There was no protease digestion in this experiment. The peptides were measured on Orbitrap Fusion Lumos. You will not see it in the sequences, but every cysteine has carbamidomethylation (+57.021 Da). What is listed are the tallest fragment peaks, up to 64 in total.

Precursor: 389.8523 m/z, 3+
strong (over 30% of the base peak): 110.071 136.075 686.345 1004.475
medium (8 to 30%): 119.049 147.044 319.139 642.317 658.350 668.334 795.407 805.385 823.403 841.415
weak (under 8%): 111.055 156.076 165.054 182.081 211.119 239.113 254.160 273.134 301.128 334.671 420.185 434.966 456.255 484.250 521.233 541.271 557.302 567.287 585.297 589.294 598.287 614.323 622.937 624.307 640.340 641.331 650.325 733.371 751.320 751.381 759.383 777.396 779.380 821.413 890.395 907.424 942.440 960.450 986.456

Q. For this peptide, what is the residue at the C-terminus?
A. Tyrosine, written Y.

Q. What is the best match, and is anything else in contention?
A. YPRTETTHY
Confidence in the match: 99%

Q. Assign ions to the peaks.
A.
mz,ion
182.081,y1 +Y
319.139,y2 +H
420.185,y3 +T
521.233,y4 +T
751.320,y6 +TE
907.424,y7 +R
1004.475,y8 +P
986.456,b8
301.128,y2-H2O
890.395,y7-NH3
211.119,internal TH-CO
239.113,internal TH
254.160,internal PR
484.250,internal PRTE
585.297,internal PRTET
686.345,internal PRTETT
110.071,H immonium
136.075,Y immonium

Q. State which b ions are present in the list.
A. b8.

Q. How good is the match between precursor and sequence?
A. Compared with the calculated m/z (389.8525), the error amounts to -0.5 ppm.

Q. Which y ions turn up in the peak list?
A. y1, y2, y3, y4, y6, y7 and y8.

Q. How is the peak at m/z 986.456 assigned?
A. The signal at m/z 986.456 is annotated b8: the first 8 residues (YPRTETTH), charge 1+.